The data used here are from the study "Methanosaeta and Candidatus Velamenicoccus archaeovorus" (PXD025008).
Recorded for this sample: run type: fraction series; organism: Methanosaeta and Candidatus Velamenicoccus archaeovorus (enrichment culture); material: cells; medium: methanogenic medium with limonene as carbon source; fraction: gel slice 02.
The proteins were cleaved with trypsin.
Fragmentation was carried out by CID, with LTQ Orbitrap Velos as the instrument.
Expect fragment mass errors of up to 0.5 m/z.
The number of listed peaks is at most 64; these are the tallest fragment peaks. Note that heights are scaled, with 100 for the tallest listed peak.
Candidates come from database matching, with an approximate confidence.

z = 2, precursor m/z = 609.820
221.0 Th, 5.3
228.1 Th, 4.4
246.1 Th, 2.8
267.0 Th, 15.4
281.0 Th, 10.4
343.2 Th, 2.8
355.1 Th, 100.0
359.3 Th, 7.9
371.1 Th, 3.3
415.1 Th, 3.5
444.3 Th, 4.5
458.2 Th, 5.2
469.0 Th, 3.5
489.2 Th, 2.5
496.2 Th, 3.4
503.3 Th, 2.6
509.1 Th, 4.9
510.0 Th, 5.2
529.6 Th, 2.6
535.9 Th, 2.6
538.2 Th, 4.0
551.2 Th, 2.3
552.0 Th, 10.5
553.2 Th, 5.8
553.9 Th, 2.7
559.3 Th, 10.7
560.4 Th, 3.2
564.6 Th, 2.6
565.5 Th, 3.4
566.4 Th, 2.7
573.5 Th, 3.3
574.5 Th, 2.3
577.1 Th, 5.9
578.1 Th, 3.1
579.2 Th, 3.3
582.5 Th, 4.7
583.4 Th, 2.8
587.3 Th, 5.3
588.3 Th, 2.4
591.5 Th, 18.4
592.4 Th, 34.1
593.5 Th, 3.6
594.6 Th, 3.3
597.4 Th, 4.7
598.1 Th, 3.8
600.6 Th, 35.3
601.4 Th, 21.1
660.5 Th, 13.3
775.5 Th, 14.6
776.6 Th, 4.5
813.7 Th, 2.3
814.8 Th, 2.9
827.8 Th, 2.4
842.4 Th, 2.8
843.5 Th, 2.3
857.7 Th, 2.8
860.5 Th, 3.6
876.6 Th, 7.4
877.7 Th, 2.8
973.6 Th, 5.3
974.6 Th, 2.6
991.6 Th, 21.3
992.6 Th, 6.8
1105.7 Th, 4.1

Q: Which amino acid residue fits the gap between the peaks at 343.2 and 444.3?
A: The residue mass of threonine (T) is 101.0, which matches the gap of 101.1.

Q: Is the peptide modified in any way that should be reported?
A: No, nothing to report.

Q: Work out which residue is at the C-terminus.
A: Arginine, symbol R.

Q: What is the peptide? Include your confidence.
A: INDTDTTVLAR
How sure: 0.99

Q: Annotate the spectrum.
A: [(228.1, "b2"), (343.2, "b3"), (359.3, "y3"), (444.3, "b4"), (559.3, "b5 or y5"), (600.6, "parent-18^2+"), (660.5, "y6"), (775.5, "y7"), (776.6, "y7 M+1"), (842.4, "b8-18"), (860.5, "b8"), (876.6, "y8"), (877.7, "y8 M+1"), (991.6, "y9"), (992.6, "y9 M+1")]

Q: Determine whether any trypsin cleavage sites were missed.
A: No missed cleavages.

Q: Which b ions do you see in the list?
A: b2, b3, b4 and b8.